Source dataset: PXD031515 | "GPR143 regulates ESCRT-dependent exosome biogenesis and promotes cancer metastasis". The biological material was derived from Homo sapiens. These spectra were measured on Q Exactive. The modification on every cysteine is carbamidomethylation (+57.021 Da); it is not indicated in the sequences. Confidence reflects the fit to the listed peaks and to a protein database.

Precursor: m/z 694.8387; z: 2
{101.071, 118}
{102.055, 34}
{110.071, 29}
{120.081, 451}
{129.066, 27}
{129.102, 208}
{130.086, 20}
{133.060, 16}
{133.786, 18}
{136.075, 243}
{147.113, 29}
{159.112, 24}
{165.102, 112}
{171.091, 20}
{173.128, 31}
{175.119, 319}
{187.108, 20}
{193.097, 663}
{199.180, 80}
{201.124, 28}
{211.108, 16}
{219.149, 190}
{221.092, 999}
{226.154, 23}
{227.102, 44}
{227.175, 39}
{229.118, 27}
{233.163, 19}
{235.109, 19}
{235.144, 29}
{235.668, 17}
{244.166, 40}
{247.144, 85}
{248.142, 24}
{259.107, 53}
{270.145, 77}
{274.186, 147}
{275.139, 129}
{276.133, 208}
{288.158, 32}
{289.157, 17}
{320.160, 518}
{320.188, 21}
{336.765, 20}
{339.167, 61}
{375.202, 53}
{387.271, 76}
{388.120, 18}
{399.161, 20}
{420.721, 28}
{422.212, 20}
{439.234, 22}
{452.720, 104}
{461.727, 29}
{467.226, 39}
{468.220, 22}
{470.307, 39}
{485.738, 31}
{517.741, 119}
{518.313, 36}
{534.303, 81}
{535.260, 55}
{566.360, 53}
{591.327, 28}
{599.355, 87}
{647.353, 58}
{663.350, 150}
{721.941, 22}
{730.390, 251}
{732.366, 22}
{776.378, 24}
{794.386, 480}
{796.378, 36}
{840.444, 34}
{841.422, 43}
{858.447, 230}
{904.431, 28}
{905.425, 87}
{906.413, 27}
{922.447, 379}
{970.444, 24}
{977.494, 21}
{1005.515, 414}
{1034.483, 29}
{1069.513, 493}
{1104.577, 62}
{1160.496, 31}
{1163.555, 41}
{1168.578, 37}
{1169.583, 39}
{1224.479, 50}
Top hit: GYVFQMEM[+15.9949]IVR
How sure: 90%
Runners-up: GYVFQM[+15.9949]EMIVR (confidence 10%)
The fragments leave the site open.
Mods: oxidation on M8; Calculated monoisotopic mass: 1387.6628 Da; Matched intensity: 77%; Backbone bonds with an ion: 9 of 10; Source protein: Dolichol-phosphate mannosyltransferase subunit 1 (DPM1, O60762); Organism: Homo sapiens; Measured neutral mass: 1387.663 Da
Ions assigned for the leading candidate: 221.092 = b2, 193.097 = a2, 320.160 = b3, 1069.513 = y8, 794.386 = y6, 120.081 = imm(F), 1005.515 = y8-CH4SO, 922.447 = y7, 175.119 = y1, 730.390 = y6-CH4SO, 136.075 = imm(Y), 858.447 = y7-CH4SO, 276.133 = FQ internal, 219.149 = VF-CO internal, 663.350 = y5, 274.186 = y2, 101.071 = imm(Q), 452.720 = y7-H2O^2, 599.355 = y5-CH4SO, 905.425 = y7-NH3, 247.144 = VF internal, 534.303 = y4, 387.271 = y3, 1104.577 = y9-CH4SO, 535.260 = y8^2, 375.202 = VFQ internal, 1169.583 = y9 iso1, 467.226 = b4, 470.307 = y4-CH4SO, 1168.578 = y9, 102.055 = imm(E), 461.727 = y7^2, 904.431 = y7-H2O, 906.413 = y7-NH3 iso1, 776.378 = y6-H2O, 248.142 = FQ-CO internal, 439.234 = a4